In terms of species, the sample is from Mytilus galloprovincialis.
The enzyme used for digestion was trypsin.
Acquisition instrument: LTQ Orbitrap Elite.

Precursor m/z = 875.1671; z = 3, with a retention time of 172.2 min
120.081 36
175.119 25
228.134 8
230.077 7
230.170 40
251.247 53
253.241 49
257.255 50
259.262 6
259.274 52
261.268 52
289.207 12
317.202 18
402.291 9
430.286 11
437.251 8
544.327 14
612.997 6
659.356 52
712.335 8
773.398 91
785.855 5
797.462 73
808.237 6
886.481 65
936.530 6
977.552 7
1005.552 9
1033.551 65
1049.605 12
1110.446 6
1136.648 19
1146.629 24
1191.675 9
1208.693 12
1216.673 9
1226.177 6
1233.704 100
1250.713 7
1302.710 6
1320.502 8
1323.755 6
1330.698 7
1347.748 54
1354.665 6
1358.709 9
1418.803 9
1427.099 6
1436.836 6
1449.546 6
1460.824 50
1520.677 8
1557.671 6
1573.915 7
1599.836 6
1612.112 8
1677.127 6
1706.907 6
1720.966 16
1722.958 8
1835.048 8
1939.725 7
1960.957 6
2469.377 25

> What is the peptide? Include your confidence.
1. [+229.1629]-SLNDNLFILNPSLRPALQNVR (confidence 99%)

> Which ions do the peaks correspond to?
120.081 is immonium F, 175.119 is y1, 228.134 is internal LN, 230.077 is internal ND, 230.170 is intact tag, 289.207 is a1, 317.202 is b1, 402.291 is a2, 430.286 is b2, 544.327 is b3, 659.356 is b4, 773.398 is b5, 797.462 is y7, 886.481 is b6, 936.530 is y8-NH3, 1005.552 is a7, 1033.551 is b7, 1136.648 is y10-NH3, 1146.629 is b8, 1216.673 is b20-NH3^2+, 1233.704 is y11-NH3, 1347.748 is y12-NH3, 1460.824 is y13-NH3, 1573.915 is y14-NH3

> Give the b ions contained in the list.
b1, b2, b3, b4, b5, b6, b7 and b8.

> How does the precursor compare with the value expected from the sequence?
By calculation the m/z is 875.1676, which means an error of -0.5 ppm.